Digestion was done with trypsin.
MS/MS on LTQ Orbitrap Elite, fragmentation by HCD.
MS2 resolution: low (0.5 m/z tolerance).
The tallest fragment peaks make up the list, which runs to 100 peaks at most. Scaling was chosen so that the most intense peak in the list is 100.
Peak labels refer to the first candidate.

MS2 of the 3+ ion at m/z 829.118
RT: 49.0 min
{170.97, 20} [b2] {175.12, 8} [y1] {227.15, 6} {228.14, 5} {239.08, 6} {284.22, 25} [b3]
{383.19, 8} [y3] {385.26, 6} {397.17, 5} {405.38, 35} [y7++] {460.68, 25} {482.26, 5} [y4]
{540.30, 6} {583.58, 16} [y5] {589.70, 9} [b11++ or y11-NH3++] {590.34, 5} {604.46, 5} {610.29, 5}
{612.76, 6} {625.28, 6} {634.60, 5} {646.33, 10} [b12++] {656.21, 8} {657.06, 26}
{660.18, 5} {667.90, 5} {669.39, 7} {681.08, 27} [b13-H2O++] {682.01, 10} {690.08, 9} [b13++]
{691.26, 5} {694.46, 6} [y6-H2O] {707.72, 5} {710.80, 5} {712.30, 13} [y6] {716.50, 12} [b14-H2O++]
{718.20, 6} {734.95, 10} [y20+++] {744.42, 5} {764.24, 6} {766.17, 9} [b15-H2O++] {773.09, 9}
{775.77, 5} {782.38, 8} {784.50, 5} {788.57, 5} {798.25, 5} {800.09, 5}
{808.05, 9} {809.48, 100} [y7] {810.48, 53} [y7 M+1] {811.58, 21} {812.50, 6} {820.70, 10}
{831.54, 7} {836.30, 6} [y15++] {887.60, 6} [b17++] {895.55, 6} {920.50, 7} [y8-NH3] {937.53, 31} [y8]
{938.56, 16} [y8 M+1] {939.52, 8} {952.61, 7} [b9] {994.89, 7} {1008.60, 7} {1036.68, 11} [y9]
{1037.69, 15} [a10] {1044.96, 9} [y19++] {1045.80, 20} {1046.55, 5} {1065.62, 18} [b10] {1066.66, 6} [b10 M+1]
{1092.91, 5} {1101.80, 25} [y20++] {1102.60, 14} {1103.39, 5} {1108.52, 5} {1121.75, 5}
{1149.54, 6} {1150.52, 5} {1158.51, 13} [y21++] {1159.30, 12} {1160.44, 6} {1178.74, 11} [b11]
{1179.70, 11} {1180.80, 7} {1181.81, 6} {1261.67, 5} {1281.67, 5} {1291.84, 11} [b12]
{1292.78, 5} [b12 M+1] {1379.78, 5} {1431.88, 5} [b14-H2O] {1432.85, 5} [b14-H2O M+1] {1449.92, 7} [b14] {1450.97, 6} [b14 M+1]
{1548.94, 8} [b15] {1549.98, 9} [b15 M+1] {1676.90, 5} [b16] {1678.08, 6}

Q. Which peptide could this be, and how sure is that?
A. AVIITDSDHIILSAVQPETVAHR - 0.99

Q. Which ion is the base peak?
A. m/z 809.48, ion y7, the last 7 residues (PETVAHR), charge 1+.

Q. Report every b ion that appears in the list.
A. b2, b3, b9, b10, b11, b12, b13, b14, b15, b16 and b17.

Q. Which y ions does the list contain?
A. y1, y3, y4, y5, y6, y7, y8, y9, y15, y19, y20 and y21.